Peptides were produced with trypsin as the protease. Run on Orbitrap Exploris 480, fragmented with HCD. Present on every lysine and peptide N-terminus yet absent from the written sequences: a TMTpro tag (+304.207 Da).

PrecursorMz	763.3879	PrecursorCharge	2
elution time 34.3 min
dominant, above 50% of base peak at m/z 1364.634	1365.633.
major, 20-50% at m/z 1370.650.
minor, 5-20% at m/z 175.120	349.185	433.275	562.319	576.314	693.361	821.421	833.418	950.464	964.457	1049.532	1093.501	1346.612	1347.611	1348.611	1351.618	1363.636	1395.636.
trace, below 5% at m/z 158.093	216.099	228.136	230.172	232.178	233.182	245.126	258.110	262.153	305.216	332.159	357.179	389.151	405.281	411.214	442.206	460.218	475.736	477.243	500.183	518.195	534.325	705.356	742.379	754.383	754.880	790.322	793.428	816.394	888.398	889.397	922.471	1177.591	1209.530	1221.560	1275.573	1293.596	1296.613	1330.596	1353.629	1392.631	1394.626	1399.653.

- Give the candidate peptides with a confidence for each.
  1) QEMQEVQSSR - almost certain

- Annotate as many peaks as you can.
  950.464 is b5; 576.314 is y5; 964.457 is y8; 562.319 is b2; 1093.501 is y9; 175.120 is y1; 693.361 is b3; 433.275 is b1; 833.418 is y7; 1049.532 is b6; 349.185 is y3; 821.421 is b4; 477.243 is y4; 158.093 is y1-NH3; 460.218 is y4-NH3; 705.356 is y6; 754.880 is precursor-NH3^2+; 305.216 is cleaved tag; 1177.591 is b7; 262.153 is y2; 754.383 is precursor-H2O^2+; 332.159 is y3-NH3; 245.126 is y2-NH3; 389.151 is internal EMQ; 405.281 is a1; 922.471 is a5; 357.179 is internal QEV; 534.325 is a2; 518.195 is internal EMQE; 793.428 is a4; 816.394 is y7-NH3

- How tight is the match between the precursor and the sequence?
  theoretical_mz=763.3836; error=+5.6 ppm.

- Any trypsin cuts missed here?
  None.